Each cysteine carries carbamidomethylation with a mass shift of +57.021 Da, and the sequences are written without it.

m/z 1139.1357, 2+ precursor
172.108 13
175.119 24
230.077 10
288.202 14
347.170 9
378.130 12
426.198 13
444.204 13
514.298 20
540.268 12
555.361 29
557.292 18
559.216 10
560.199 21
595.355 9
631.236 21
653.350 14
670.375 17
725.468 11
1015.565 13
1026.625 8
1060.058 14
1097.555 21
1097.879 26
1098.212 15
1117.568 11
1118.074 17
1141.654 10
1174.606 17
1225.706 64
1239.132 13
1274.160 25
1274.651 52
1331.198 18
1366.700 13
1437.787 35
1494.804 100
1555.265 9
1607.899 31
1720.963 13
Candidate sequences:
- LNDTLLLGPDPLGQFQPVAIR (99%)
Modified residues: none
Elemental formula: C104H169N27O30
Monoisotopic mass: 2276.2529 Da
Precursor mass error: +1.7 ppm
Bond coverage: 10 of 20
Protein match: GTP-binding protein 1 (NEMVEDRAFT_v1g188687, A7SDY7)
Protein's organism: Nematostella vectensis
Precursor neutral mass: 2276.257 Da
Stretches of unproven order: L1-T4, P9-D10, P11-L12, G13-Q16, P17-A19
Fragment assignments:
ion	m/z
y(1) +R	175.119
y(2) +I	288.202
y(5) +PVA	555.361
y(9)	1015.565
y(11) +PL	1225.706
y(13) +PD	1437.787
y(14) +G	1494.804
y(15) +L	1607.899
y(16) +L	1720.963
b(4)	444.204
b(5) +L	557.292
b(6) +L	670.375
b(4)-H2O	426.198
b(5)-NH3	540.268
b(6)-NH3	653.350
ND internal	230.077

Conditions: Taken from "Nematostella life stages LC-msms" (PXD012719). Biological source: Nematostella vectensis. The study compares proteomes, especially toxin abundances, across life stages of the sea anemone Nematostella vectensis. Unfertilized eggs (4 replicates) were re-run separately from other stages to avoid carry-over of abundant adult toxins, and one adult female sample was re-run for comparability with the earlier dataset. Peptides were generated by digestion with trypsin. Tandem mass spectra were obtained on Q Exactive by means of HCD fragmentation.